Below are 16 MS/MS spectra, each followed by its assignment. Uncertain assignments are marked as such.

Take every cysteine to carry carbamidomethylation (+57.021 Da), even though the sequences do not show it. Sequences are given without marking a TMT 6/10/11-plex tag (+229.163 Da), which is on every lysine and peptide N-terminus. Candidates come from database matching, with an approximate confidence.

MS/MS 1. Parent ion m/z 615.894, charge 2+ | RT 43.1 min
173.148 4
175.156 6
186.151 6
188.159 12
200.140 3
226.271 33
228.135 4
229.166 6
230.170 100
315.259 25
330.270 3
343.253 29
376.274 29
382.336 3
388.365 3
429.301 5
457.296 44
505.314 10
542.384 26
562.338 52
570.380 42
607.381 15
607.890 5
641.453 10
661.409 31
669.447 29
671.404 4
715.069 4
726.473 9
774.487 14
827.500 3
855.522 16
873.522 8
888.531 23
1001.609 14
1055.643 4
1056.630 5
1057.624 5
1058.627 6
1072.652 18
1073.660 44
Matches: {"LNLVGEK": "99%"}
Fragment annotation:
y1: 376.274
y2: 505.314
y3: 562.338
y4: 661.409
y5: 774.487
y6: 888.531
b1: 343.253
b2: 457.296
b3: 570.380
b4: 669.447
b5: 726.473
b6: 855.522
a1: 315.259
a2: 429.301
a3: 542.384
a4: 641.453
precursor-NH3++: 607.381
int(NL-CO): 200.140
int(NL): 228.135
whole tag: 230.170

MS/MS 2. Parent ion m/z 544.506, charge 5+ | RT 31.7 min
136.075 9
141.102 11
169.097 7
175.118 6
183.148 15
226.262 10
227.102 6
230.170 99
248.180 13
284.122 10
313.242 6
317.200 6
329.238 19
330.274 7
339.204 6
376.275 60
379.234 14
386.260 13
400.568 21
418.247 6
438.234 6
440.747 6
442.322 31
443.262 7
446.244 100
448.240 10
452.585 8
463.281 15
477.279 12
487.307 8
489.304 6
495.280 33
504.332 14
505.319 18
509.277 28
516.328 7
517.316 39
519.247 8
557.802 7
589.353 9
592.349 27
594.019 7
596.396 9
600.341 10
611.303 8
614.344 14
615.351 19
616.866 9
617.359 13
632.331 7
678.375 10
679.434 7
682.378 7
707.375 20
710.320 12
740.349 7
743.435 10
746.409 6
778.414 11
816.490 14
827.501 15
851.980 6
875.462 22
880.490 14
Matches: {"VLPGM(+15.99)HHPIQMKPADSEK": "99%"}
Fragment annotation:
y1: 376.275
y2: 505.319
y3: 592.349
y4: 707.375
y5: 778.414
y6: 875.462
y6++: 438.234
y7++: 616.866
y8++: 682.378
y9++: 746.409
b1: 329.238
b2: 442.322
b4: 596.396
b5: 743.435
b6: 880.490
b6++: 440.747
b7++: 509.277
b8++: 557.802
b9++: 614.344
b10++: 678.375
b10+++: 452.585
b12+++: 615.351
y2-H2O: 487.307
b5-CH4SO: 679.434
b6-CH4SO: 816.490
int(PAD): 284.122
int(PIQ): 339.204
int(QMK): 617.359
int(PIQMK): 827.501
whole tag: 230.170

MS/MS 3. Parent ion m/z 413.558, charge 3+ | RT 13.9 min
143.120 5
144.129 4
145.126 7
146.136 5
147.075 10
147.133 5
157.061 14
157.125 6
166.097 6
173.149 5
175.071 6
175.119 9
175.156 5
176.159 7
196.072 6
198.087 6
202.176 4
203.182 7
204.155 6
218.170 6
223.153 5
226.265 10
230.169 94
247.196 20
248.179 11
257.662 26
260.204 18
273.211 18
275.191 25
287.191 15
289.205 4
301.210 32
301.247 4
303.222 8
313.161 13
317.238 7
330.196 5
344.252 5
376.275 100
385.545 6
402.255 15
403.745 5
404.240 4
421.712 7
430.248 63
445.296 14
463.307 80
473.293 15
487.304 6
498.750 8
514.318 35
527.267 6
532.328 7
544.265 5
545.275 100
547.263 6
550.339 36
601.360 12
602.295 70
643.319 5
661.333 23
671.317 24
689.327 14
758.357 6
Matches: {"AEDGSSSK": "99%"}
Fragment annotation:
y1: 376.275
y2: 463.307
y3: 550.339
b1: 301.210
b2: 430.248
b3: 545.275
b4: 602.295
b5: 689.327
y2-H2O: 445.296
y2-H2O++: 223.153
y3-H2O: 532.328
b3-H2O: 527.267
b5-H2O: 671.317
b6-H2O: 758.357
a1: 273.211
a2: 402.255
a5: 661.333
int(SS-CO): 147.075
int(SS-H2O): 157.061
int(SS): 175.071
whole tag: 230.169

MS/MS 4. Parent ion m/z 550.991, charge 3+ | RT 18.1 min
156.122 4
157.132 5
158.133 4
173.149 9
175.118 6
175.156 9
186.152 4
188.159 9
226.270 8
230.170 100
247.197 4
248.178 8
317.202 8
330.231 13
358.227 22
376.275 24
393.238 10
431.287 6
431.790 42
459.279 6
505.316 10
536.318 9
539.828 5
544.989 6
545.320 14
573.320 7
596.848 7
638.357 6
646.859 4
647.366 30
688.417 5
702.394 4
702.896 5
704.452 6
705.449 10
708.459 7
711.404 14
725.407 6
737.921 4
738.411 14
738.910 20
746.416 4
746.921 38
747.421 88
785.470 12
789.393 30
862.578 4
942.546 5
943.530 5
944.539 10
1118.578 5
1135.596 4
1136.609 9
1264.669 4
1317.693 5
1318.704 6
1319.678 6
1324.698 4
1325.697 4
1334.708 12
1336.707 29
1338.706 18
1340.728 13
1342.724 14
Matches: {"QTNTDKEK": "99%"}
Fragment annotation:
y1: 376.275
y2: 505.316
y3: 862.578
y3++: 431.790
y5++: 539.828
y6++: 596.848
y7++: 647.366
b1: 358.227
b2: 459.279
b3: 573.320
b5: 789.393
b7++: 638.357
a1: 330.231
precursor-H2O+++: 544.989
precursor-NH3+++: 545.320
whole tag: 230.170

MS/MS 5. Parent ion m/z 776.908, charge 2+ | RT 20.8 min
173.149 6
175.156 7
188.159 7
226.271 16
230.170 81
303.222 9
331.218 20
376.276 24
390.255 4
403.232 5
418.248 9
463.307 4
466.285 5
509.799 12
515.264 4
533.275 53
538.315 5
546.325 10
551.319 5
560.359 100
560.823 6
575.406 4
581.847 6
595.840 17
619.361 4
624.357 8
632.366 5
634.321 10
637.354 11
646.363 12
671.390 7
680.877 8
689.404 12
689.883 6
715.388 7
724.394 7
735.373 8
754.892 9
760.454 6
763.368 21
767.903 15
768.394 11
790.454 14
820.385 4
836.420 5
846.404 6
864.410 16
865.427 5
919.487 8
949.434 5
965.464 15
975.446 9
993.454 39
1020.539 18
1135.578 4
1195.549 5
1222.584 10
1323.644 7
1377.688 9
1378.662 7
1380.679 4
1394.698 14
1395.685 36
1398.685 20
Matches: {"TSDTETEPSK": "99%"}
Fragment annotation:
y1: 376.276
y2: 463.307
y3: 560.359
y4: 689.404
y5: 790.454
y6: 919.487
y7: 1020.539
y8: 1135.578
y9: 1222.584
b1: 331.218
b2: 418.248
b3: 533.275
b4: 634.321
b5: 763.368
b6: 864.410
b7: 993.454
y4-H2O: 671.390
b3-H2O: 515.264
b6-H2O: 846.404
b7-H2O: 975.446
a1: 303.222
a2: 390.255
a5: 735.373
a6: 836.420
a7: 965.464
precursor-H2O++: 767.903
precursor-NH3++: 768.394
whole tag: 230.170

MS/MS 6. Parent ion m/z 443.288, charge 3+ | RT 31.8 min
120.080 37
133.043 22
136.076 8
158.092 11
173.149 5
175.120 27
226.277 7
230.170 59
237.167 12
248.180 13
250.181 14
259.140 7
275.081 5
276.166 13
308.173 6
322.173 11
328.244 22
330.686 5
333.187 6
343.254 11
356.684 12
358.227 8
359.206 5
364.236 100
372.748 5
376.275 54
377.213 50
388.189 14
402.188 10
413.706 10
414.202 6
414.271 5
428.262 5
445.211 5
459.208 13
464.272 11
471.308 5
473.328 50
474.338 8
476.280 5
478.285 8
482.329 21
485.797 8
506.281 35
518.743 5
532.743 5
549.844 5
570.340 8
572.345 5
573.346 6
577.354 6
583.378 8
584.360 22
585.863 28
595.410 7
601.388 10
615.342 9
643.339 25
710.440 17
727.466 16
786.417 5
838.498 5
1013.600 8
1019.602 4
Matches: {"LRLDQPK": "99%"}
Fragment annotation:
y1: 376.275
y2: 473.328
y2++: 237.167
y3: 601.388
b1: 343.254
b2++: 250.181
b4: 727.466
b4++: 364.236
b5++: 428.262
y3-H2O: 583.378
y3-NH3: 584.360
b2-NH3: 482.329
b3-NH3: 595.410
b4-NH3: 710.440
b5-NH3: 838.498
whole tag: 230.170

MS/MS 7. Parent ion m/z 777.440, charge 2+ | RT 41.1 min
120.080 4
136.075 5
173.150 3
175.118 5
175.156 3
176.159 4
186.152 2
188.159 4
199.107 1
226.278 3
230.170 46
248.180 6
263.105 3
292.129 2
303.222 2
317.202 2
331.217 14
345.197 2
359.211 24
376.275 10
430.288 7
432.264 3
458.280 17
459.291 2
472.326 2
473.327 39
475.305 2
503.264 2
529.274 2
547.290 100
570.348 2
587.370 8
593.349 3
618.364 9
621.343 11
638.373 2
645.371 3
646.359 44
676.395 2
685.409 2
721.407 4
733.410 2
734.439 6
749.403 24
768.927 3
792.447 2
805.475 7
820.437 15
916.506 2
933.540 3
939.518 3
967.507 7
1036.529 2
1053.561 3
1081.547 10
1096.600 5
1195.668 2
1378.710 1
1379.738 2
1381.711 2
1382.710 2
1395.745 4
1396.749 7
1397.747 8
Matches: {"EVYQAFNPK": "99%"}
Fragment annotation:
y1: 376.275
y2: 473.327
y3: 587.370
y4: 734.439
y5: 805.475
y6: 933.540
y7: 1096.600
y8: 1195.668
b1: 359.211
b2: 458.280
b3: 621.343
b4: 749.403
b5: 820.437
b6: 967.507
b7: 1081.547
y3-NH3: 570.348
y6-NH3: 916.506
a1: 331.217
a2: 430.288
a3: 593.349
a4: 721.407
a5: 792.447
a6: 939.518
a7: 1053.561
precursor-NH3++: 768.927
int(YQ): 292.129
Imm-F: 120.080
Imm-Y: 136.075
whole tag: 230.170

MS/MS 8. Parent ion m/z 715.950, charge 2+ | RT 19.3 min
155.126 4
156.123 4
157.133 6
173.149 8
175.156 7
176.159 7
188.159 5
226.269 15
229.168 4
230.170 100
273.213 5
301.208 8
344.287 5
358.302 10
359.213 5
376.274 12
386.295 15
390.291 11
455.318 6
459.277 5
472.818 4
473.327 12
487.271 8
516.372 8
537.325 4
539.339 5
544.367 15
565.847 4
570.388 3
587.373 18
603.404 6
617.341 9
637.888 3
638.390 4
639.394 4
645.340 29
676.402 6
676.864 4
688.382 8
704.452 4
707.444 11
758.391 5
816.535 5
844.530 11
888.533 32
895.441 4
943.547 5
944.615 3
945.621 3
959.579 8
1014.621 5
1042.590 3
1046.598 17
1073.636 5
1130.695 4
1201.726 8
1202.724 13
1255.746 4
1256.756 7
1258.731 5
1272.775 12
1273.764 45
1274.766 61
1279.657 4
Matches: {"AGEKPNK": "75%"}
Fragment annotation:
y1: 376.274
y3: 587.373
y4++: 472.818
y6: 1130.695
y6++: 565.847
b1: 301.208
b3: 487.271
b4: 844.530
a1: 273.213
a3: 459.277
a4: 816.535
precursor-NH3++: 707.444
whole tag: 230.170

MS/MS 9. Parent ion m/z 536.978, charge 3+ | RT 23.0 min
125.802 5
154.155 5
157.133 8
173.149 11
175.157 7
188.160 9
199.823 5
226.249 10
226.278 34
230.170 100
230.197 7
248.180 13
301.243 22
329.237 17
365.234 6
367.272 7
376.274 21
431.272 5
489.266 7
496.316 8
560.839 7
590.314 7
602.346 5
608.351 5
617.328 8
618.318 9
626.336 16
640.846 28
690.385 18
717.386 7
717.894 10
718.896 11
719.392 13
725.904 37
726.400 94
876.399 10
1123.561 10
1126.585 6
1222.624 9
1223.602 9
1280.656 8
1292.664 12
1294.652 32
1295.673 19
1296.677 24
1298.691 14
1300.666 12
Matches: {"VCEEEKK": "98%"}
Fragment annotation:
y1: 376.274
y2++: 367.272
y4++: 496.316
y5++: 560.839
y6++: 640.846
b1: 329.237
b2: 489.266
b3: 618.318
b5: 876.399
b6++: 617.328
a1: 301.243
a3: 590.314
whole tag: 230.170

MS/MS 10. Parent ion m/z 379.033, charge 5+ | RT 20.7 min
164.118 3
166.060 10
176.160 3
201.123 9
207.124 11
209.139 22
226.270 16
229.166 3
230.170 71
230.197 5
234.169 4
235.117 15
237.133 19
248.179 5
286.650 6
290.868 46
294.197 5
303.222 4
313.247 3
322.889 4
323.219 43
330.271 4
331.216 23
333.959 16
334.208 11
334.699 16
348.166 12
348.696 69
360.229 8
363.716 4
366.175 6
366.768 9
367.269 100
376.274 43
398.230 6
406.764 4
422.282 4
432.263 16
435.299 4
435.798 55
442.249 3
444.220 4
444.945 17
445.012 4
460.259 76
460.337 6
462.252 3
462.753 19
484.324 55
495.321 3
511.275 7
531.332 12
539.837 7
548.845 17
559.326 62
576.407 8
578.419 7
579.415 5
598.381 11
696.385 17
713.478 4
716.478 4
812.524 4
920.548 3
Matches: {"TEVHVEPHKK": "99%"}
Fragment annotation:
y1: 376.274
y2++: 367.269
y3++: 435.798
y3+++: 290.868
y4++: 484.324
y4+++: 323.219
y5++: 548.845
y6++: 598.381
y7+++: 444.945
b1: 331.216
b2: 460.259
b3: 559.326
b4: 696.385
b4++: 348.696
b5++: 398.230
b6++: 462.753
b7++: 511.275
y5-H2O++: 539.837
b2-H2O: 442.249
a1: 303.222
a2: 432.263
a3: 531.332
int(PH-CO): 207.124
int(VH-CO): 209.139
int(PH): 235.117
int(VH): 237.133
int(EVH-H2O): 348.166
int(EVH): 366.175
int(HK): 495.321
whole tag: 230.170

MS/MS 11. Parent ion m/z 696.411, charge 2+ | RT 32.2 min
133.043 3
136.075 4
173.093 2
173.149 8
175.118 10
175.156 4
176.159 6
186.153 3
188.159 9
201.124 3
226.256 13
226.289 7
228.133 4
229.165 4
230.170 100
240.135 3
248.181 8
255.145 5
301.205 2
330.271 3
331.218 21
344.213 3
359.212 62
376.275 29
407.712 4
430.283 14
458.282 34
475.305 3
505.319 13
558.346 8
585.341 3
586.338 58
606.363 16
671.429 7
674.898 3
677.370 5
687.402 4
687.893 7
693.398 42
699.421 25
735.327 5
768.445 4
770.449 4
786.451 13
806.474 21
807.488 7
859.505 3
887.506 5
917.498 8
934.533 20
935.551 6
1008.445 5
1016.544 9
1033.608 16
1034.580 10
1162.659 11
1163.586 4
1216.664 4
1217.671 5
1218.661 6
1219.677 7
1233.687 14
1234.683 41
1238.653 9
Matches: {"EVQISTEK": "99%"}
Fragment annotation:
y1: 376.275
y2: 505.319
y3: 606.363
y4: 693.398
y5: 806.474
y6: 934.533
y7: 1033.608
b1: 359.212
b2: 458.282
b3: 586.338
b4: 699.421
b5: 786.451
b6: 887.506
b7: 1016.544
y6-NH3: 917.498
b5-H2O: 768.445
a1: 331.218
a2: 430.283
a3: 558.346
a4: 671.429
a6: 859.505
precursor-H2O++: 687.402
precursor-NH3++: 687.893
int(IS): 201.124
int(VQ): 228.133
whole tag: 230.170

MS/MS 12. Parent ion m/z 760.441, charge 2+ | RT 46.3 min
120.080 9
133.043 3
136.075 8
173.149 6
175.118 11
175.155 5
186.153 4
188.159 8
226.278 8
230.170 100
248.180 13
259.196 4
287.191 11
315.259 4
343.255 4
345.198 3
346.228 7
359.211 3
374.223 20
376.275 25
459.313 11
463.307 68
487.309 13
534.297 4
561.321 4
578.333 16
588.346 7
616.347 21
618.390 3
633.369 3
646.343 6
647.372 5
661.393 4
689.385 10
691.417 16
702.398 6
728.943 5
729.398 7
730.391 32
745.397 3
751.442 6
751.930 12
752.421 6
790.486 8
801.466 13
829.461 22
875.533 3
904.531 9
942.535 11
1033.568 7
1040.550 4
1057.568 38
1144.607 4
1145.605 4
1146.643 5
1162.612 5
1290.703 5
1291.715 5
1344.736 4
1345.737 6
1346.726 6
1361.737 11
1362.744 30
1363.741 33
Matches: {"GSLENVLDSK": "99%"}
Fragment annotation:
y1: 376.275
y2: 463.307
y3: 578.333
y4: 691.417
y5: 790.486
y6: 904.531
y7: 1033.568
b1: 287.191
b2: 374.223
b3: 487.309
b4: 616.347
b5: 730.391
b6: 829.461
b7: 942.535
b8: 1057.568
b9: 1144.607
b8-NH3: 1040.550
a1: 259.196
a2: 346.228
a3: 459.313
a5: 702.398
a6: 801.466
precursor-NH3++: 751.930
whole tag: 230.170
b9 M+1: 1145.605

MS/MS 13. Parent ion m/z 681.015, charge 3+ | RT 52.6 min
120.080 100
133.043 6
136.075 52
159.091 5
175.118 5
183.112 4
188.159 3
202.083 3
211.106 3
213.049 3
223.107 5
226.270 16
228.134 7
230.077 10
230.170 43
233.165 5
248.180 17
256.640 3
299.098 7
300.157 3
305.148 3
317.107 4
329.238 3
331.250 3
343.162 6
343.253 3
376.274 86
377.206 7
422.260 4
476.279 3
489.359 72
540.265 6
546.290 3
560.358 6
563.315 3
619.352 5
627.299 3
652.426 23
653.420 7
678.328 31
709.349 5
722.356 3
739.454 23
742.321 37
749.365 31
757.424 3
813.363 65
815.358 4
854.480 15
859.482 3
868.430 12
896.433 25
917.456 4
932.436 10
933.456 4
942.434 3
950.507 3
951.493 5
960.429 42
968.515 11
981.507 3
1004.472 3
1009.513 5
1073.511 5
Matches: {"M(+15.99)YSDAFLNDSYLK": "99%"}
Fragment annotation:
y1: 376.274
y2: 489.359
y3: 652.426
y4: 739.454
y5: 854.480
y6: 968.515
b1: 377.206
b2: 540.265
b3: 627.299
b4: 742.321
b5: 813.363
b6: 960.429
b7: 1073.511
y6-H2O: 950.507
y6-NH3: 951.493
b4-CH4SO: 678.328
b5-CH4SO: 749.365
b6-CH4SO: 896.433
b7-CH4SO: 1009.513
a6: 932.436
int(ND-CO): 202.083
int(LN): 228.134
int(ND): 230.077
int(NDS-H2O): 299.098
int(NDS): 317.107
int(LND): 343.162
Imm-F: 120.080
Imm-Y: 136.075
whole tag: 230.170

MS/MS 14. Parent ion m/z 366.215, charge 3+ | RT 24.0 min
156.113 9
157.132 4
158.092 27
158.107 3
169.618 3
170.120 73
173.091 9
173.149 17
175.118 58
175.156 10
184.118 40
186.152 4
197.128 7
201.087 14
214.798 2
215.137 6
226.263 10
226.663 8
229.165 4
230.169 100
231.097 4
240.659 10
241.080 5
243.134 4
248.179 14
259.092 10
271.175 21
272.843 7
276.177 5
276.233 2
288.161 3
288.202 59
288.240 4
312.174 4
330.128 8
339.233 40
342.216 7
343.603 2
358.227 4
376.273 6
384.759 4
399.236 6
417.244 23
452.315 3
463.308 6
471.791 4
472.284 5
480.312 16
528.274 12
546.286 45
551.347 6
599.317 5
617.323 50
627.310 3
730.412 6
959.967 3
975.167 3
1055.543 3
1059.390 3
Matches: {"HLAEELR": "99%"}
Fragment annotation:
y1: 175.118
y2: 288.202
y3: 417.244
y4: 546.286
y5: 617.323
y6: 730.412
b1++: 184.118
b2: 480.312
b2++: 240.659
b3: 551.347
b3++: 276.177
y1-NH3: 158.092
y2-NH3: 271.175
y3-H2O: 399.236
y4-H2O: 528.274
y5-H2O: 599.317
a1: 339.233
a2: 452.315
int(AE-CO): 173.091
int(AE): 201.087
int(EL-CO): 215.137
int(EE-CO): 231.097
int(EE-H2O): 241.080
int(EL): 243.134
int(EE): 259.092
int(AEE): 330.128
whole tag: 230.169

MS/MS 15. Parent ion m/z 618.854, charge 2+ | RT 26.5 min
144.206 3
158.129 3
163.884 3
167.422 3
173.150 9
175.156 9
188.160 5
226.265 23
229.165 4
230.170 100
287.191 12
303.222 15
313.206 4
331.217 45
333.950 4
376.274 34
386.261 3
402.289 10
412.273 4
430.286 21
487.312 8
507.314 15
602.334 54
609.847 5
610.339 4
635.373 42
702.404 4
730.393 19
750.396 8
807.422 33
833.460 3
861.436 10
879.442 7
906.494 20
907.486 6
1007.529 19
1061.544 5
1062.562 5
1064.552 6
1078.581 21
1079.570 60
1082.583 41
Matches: {"TVGDQMK": "99%"}
Fragment annotation:
y1: 376.274
y2: 507.314
y3: 635.373
y4: 750.396
y5: 807.422
y6: 906.494
b1: 331.217
b2: 430.286
b3: 487.312
b4: 602.334
b5: 730.393
b6: 861.436
b2-H2O: 412.273
a1: 303.222
a2: 402.289
precursor-H2O++: 609.847
precursor-NH3++: 610.339
whole tag: 230.170

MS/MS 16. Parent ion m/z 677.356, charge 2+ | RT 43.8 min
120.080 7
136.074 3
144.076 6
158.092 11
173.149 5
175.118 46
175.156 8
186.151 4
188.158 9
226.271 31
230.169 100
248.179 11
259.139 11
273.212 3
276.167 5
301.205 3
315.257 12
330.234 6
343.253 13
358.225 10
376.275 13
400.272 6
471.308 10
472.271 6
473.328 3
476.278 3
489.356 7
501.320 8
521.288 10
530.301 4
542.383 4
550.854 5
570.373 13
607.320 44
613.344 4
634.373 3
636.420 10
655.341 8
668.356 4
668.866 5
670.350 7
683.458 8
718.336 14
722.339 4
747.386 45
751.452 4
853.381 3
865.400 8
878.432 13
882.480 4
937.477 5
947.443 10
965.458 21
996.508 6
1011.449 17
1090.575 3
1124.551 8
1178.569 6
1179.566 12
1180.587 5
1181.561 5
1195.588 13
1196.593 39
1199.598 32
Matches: {"LGTMDMSITR": "99%"}
Fragment annotation:
y1: 175.118
y2: 276.167
y4: 476.278
y5: 607.320
y6: 722.339
y7: 853.381
y9: 1011.449
b1: 343.253
b2: 400.272
b3: 501.320
b5: 747.386
b6: 878.432
b7: 965.458
b9: 1179.566
y1-NH3: 158.092
y2-NH3: 259.139
b7-H2O: 947.443
a1: 315.257
a3: 473.328
precursor-H2O++: 668.356
whole tag: 230.169

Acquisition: The sample analysed here came from Homo sapiens. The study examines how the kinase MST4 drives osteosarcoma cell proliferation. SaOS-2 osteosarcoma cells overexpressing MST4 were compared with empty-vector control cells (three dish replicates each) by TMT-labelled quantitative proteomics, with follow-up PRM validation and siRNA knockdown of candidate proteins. Sample conditions: strain: SaOS-2; material: osteosarcoma cells; tmt mix: MST4 overexpression and empty vector control, three replicates each. Enzyme: trypsin. The spectra come from Orbitrap Fusion, and fragmentation was by HCD.